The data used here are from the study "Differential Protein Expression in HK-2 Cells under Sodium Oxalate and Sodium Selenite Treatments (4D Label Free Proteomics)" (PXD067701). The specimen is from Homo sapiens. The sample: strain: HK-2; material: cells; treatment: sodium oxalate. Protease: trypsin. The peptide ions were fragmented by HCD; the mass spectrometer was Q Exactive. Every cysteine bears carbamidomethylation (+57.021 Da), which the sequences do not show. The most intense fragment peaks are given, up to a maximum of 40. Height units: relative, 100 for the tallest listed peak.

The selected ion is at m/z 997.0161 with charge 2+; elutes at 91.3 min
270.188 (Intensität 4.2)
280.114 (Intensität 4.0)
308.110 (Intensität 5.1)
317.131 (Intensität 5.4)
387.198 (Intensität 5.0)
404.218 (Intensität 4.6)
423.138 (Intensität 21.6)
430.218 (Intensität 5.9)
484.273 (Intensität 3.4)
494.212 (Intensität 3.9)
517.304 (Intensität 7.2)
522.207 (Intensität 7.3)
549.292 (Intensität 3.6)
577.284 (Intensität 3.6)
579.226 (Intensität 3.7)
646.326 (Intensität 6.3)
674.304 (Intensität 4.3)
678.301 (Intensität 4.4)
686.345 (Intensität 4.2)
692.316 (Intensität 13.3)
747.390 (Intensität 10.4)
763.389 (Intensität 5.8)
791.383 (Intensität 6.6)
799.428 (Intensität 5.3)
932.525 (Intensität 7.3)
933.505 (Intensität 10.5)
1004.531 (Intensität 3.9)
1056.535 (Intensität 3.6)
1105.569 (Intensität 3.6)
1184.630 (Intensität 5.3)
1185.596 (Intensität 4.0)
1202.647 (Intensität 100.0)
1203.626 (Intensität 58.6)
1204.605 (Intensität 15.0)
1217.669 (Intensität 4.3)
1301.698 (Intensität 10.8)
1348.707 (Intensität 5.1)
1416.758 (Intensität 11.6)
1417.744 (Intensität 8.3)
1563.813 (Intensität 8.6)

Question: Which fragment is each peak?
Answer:
m/z 1202.647: y11
m/z 423.138: int. CFD
m/z 692.316: b6
m/z 1416.758: y13
m/z 1301.698: y12
m/z 933.505: y8
m/z 747.390: y6
m/z 1563.813: y14
m/z 522.207: int. VCFD
m/z 517.304: y4
m/z 791.383: b7
m/z 430.218: b4
m/z 763.389: a7
m/z 317.131: int. GVC
m/z 1184.630: y11-H2O
m/z 308.110: int. CF
m/z 387.198: y3-NH3
m/z 404.218: y3
m/z 674.304: b6-H2O
m/z 270.188: b3
m/z 1185.596: y11-NH3
m/z 280.114: int. CF-CO
m/z 1004.531: y9
m/z 1105.569: y10
m/z 577.284: b5
m/z 549.292: a5

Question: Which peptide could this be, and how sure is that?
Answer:
  LGVCFDVPTASVTEIQEK: secure, 99%

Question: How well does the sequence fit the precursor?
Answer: The theoretical m/z is 997.0010, which gives an error of +15.2 ppm.

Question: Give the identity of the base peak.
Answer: Assignment for m/z 1202.647: y11, i.e. the last 11 residues (PTASVTEIQEK), charge 1+.

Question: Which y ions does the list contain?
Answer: y3, y4, y6, y8, y9, y10, y11, y12, y13 and y14.

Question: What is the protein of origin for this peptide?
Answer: Nucleolar RNA helicase 2 (DDX21, Q9NR30), residues 679 to 696.